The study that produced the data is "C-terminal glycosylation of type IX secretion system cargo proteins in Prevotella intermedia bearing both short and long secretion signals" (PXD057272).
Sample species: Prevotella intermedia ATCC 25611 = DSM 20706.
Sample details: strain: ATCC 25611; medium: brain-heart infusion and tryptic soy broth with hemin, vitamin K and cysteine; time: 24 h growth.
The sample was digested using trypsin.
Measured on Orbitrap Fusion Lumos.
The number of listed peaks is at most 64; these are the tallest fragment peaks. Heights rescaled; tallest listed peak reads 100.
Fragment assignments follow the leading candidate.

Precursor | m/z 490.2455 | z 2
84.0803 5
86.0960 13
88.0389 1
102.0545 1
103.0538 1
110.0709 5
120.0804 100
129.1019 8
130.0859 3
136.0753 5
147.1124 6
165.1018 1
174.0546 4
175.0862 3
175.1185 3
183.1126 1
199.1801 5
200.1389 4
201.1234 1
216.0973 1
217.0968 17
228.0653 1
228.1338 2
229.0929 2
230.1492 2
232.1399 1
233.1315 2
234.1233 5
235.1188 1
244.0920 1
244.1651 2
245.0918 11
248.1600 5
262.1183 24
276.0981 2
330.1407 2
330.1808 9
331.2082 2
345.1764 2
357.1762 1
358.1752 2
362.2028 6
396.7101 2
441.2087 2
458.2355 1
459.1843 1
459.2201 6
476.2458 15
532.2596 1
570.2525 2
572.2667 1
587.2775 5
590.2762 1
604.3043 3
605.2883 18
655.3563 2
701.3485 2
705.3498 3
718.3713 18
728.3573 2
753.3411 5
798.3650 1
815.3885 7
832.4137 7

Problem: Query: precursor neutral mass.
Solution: Neutral mass: 978.476 Da; formula: (m/z − 1.00728) × 2.

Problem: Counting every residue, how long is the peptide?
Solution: It contains 8 residues.

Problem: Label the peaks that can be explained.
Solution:
147.11  y1
248.16  y2
362.20  y3
476.25  y4
605.29  y5
718.37  y6
832.41  y7
262.12  b2
129.10  y1-H2O
130.09  y1-NH3
230.15  y2-H2O
345.18  y3-NH3
458.24  y4-H2O
459.22  y4-NH3
587.28  y5-H2O
701.35  y6-NH3
815.39  y7-NH3
245.09  b2-NH3
358.18  b3-NH3
234.12  a2
200.14  int(NI-CO)
216.10  int(NT)
228.13  int(NI)
229.09  int(NN)
244.09  int(EN)
330.14  int(NNT)
357.18  int(NIE)
459.18  int(ENNT)
84.08  imm K-NH3
86.10  imm L/I
102.05  imm E
120.08  imm F

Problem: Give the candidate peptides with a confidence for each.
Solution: FNIENNTK
ID confidence: 99%

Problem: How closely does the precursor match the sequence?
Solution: The calculated value is m/z 490.2458, and the resulting error is -0.6 ppm.

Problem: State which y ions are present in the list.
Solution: y1, y2, y3, y4, y5, y6 and y7.

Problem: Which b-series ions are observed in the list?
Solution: b2.